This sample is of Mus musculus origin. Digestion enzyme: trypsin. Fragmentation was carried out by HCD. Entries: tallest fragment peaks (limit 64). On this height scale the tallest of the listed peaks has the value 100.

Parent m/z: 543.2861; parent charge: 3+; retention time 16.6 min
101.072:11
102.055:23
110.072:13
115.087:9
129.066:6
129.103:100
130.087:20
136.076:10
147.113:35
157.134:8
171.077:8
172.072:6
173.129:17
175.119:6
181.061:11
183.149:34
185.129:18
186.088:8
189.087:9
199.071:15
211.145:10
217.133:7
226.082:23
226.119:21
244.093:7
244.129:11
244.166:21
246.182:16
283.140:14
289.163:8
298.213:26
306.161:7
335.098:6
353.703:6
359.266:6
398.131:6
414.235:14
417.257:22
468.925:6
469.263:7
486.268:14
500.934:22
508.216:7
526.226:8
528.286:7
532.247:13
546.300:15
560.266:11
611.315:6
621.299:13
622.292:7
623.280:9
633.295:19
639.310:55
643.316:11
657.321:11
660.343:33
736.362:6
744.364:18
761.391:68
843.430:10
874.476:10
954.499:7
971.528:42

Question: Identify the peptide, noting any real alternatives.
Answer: {"ENGDKIPITNENRK": 0.99}

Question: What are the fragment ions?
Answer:
- y1, 147.113
- y3, 417.257
- y4, 546.300
- y5, 660.343
- y6, 761.391
- y7, 874.476
- y8, 971.528
- y8^2, 486.268
- b2, 244.093
- b6, 657.321
- y1-18, 129.103
- y1-17, 130.087
- y4-18, 528.286
- y5-17, 643.316
- y6-17, 744.364
- y8-17, 954.499
- b2-18, 226.082
- b4-18, 398.131
- b5-18, 526.226
- b6-18, 639.310
- b7-18, 736.362
- a1, 102.055
- internal NG, 172.072
- internal IP-28, 183.149
- internal IP, 211.145
- internal DK, 244.129
- internal GDKI, 414.235

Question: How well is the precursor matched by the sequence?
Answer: Taking 543.2848 as the calculated m/z, the error equals +2.4 ppm.

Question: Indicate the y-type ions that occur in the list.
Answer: y1, y3, y4, y5, y6, y7 and y8.